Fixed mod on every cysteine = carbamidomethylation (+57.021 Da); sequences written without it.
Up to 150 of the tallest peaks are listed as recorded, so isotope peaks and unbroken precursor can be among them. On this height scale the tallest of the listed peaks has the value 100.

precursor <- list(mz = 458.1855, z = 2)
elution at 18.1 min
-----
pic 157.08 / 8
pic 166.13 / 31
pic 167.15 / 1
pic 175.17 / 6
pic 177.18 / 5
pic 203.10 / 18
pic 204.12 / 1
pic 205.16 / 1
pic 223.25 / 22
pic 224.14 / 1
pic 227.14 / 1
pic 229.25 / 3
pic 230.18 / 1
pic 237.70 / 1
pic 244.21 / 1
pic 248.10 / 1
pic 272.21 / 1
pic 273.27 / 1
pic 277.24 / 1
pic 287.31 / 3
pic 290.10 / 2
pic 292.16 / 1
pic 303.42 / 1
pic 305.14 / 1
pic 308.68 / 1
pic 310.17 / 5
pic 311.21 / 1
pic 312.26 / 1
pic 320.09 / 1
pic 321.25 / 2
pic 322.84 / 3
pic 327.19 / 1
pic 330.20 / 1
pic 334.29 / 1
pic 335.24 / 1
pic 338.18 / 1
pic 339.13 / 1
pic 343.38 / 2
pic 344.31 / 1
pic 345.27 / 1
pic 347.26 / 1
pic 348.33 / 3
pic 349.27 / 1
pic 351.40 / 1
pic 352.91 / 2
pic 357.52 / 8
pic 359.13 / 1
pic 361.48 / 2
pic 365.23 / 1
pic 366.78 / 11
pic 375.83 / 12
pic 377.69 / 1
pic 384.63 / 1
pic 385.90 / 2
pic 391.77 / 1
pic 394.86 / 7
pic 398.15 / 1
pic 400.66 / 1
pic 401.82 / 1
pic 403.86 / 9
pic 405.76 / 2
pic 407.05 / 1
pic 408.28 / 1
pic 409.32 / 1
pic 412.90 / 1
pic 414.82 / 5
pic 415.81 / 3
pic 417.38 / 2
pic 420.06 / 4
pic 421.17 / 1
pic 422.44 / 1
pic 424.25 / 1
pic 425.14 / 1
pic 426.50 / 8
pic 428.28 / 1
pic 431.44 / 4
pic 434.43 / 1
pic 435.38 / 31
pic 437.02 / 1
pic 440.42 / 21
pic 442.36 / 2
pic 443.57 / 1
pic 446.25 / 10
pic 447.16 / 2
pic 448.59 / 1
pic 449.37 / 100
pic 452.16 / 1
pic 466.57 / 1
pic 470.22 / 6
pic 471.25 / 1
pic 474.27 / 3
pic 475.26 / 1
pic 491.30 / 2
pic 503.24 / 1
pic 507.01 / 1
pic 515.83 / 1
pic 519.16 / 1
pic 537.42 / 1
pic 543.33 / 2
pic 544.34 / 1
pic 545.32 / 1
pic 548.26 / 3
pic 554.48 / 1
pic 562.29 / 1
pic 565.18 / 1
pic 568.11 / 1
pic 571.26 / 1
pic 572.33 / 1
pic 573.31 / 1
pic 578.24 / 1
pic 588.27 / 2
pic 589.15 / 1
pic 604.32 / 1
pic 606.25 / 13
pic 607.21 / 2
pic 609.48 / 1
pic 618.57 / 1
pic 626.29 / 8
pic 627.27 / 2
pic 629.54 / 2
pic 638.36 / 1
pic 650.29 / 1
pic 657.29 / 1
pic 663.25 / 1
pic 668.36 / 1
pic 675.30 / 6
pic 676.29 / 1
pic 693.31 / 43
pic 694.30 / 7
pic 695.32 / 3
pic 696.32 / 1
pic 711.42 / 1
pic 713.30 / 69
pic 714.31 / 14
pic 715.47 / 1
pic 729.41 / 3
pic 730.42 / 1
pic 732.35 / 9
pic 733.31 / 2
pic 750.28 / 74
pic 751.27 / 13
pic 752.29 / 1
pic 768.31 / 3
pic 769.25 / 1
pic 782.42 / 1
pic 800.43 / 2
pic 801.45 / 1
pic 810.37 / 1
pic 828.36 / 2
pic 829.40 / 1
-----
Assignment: SDSRCSGF (very high)
Modifications: only the fixed ones
Chemical formula: C35H54N12O15S
Intensity explained: 69%
Bond coverage: 7 of 7
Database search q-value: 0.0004
From protein: Uromodulin (UMOD, P07911)
Position in protein: 362-369
Species: Homo sapiens
Neutral mass: 914.356 Da
Residues the ladder does not order: none
What each peak is: 166.13 y1, 223.25 y2, 310.17 y3, 470.22 y4, 626.29 y5, 713.30 y6, 828.36 y7, 414.82 y7^2+, 203.10 b2, 290.10 b3, 446.25 b4, 606.25 b5, 693.31 b6, 750.28 b7, 375.83 b7^2+, 675.30 b6-H2O, 732.35 b7-H2O, 366.78 b7-H2O^2+, 175.17 a2, 449.37 precursor-H2O^2+, 447.16 b4 isotope, 471.25 y4 isotope, 607.21 b5 isotope, 627.27 y5 isotope, 694.30 b6 isotope, 714.31 y6 isotope, 751.27 b7 isotope, 829.40 y7 isotope

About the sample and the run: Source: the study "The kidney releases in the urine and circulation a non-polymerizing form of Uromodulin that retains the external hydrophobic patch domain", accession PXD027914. Source organism: Homo sapiens. Conditions of this sample: method: Orbitrap Fusion Lumos, chymotrypsin digest, CID. Proteolysis: chymotrypsin. Ion dissociation was performed by CID. Fragment m/z values are accurate only to about 0.5.